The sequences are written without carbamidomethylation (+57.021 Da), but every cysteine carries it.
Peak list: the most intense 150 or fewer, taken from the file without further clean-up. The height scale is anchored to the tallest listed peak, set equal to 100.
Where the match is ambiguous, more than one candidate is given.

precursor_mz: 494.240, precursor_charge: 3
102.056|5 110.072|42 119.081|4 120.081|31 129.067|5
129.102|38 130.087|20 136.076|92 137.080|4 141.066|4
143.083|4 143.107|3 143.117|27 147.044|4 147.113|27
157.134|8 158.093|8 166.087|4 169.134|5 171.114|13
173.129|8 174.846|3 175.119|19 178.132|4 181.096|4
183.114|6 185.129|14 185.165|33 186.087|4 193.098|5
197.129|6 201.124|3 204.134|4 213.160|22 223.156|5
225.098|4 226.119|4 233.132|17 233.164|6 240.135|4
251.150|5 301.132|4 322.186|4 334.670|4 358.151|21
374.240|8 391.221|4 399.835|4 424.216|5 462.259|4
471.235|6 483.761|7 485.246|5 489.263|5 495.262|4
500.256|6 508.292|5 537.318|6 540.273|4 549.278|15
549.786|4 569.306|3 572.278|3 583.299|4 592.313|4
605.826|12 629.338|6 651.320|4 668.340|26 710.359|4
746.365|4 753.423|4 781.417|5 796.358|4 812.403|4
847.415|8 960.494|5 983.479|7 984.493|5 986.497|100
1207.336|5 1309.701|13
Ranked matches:
- YGYHLTQEDGGIK: 99%
Mods: none
Elemental formula: C66H97N17O22
Theoretical neutral mass: 1479.6994 Da
Cleavages seen: 7 of 12
Species: Sordaria macrospora
Measured neutral mass: 1479.698 Da
Annotated peaks:
102.06 → Imm-E
110.07 → Imm-H
129.10 → y1-H2O+
130.09 → y1-NH3+
136.08 → Imm-Y
137.08 → Imm-Y 13C
147.11 → y1+
193.10 → a2+
358.15 → internal GYH
374.24 → y4+
424.22 → y8++
471.24 → internal GYHL
489.26 → y5+
540.27 → y10-H2O++
549.28 → y10++
746.37 → y7+
847.42 → y8+
960.49 → y9+

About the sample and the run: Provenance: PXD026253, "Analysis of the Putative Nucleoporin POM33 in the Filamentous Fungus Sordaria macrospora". The sample was obtained from Sordaria macrospora. Sample conditions: material: mycelium; medium: biomalt maize medium (BMM), liquid; time: 3 days growth; extract: anti-TagRFP-T pulldown, in-gel tryptic digest. Proteins were digested with trypsin. The instrument in this experiment was Q Exactive HF. Charge deconvolution was applied to those fragments whose charge was readable.